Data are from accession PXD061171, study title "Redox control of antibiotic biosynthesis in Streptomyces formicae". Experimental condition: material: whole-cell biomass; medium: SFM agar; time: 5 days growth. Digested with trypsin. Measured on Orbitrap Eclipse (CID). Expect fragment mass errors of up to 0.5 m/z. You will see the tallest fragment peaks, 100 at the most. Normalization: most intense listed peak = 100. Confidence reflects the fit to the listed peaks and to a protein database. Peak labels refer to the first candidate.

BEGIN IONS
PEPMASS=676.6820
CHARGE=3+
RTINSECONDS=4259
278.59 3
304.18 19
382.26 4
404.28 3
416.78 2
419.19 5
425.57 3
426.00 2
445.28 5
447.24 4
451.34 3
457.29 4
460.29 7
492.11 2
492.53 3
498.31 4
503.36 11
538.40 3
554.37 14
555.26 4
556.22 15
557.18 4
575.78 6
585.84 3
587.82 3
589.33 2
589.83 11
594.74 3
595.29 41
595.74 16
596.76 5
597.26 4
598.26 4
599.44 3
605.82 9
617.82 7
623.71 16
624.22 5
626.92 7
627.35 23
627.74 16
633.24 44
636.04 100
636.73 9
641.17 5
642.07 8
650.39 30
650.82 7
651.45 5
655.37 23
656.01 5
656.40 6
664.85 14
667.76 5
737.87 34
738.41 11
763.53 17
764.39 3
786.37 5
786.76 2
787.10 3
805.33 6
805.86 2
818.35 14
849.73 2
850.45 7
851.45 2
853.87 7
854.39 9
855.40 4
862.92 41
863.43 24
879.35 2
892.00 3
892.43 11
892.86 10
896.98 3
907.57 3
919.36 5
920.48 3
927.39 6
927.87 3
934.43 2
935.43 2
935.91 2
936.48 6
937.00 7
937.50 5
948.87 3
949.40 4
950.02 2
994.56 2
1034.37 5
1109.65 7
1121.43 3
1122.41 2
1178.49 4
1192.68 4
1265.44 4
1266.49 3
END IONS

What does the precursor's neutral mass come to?
2027.024 Da, found by subtracting 1.00728 from the m/z and multiplying the difference by 3.

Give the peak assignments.
304.18: y2 | 419.19: y3 | 556.22: y4 | 655.37: y5 | 818.35: y6 | 919.36: y7 | 1034.37: y8 | 1121.43: y9 | 1178.49: y10 | 589.83: y10^2 | 633.24: y11^2 | 404.28: b1 | 503.36: b2 | 650.39: b3 | 850.45: b5 | 907.57: b6 | 994.56: b7 | 1109.65: b8 | 605.82: b9^2 | 862.92: b13^2 | 1192.68: b9-H2O | 763.53: b4 or y13^2 | 557.18: y4 iso1 | 851.45: b5 iso1 | 920.48: y7 iso1 | 1122.41: y9 iso1

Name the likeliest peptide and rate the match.
[TMTpro]-VVFLSGSDTYVHDER (confidence 0.99)

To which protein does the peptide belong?
Uncharacterized protein (KY5_7900c, A0A291QMY5), residues 264 to 278.